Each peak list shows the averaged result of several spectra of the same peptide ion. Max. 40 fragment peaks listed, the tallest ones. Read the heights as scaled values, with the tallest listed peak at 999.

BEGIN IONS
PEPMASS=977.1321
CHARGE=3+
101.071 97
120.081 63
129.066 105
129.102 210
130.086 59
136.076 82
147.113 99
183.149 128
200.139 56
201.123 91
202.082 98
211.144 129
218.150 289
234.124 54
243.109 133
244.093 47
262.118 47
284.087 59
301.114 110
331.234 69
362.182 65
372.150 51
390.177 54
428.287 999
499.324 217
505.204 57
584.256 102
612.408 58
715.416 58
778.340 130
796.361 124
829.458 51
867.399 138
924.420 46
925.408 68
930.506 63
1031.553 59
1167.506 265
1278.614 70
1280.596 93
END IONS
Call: GANFDKYAGQDIVSNASC(cam)TTNCLAPLAK (prob. 0.99)
Formula: C124H197N35O43S2
Calculated monoisotopic mass: 2928.3746 Da
Intensity explained: 95%
Cleavages seen: 20 of 27
Taxon: Escherichia coli
Residues whose order the peaks leave open: G1-A2, K6-Y7, Q10-D11, V13-A16, S17-C18
Identified fragments:
101.071: a2
120.081: immonium F
129.066: b2
129.102: y1-H2O
130.086: y1-NH3
136.076: immonium Y
147.113: y1
183.149: int(PL-CO)
200.139: y2-H2O
201.123: y2-NH3
202.082: int(SN)
211.144: int(PL)
218.150: y2
234.124: int(NF-CO)
243.109: b3
244.093: int(QD)
262.118: int(NF)
301.114: int(GQD)
331.234: y3
362.182: a4
372.150: int(AGQD)
390.177: b4
428.287: y4
499.324: y5
505.204: b5
584.256: b11^2
612.408: y6
715.416: y7
796.361: b7
829.458: y8
867.399: b8
924.420: b9
930.506: y9
1031.553: y10
1167.506: b11
1278.614: y12
1280.596: b12

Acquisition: Species sampled: Escherichia coli. Precursors were fragmented using HCD.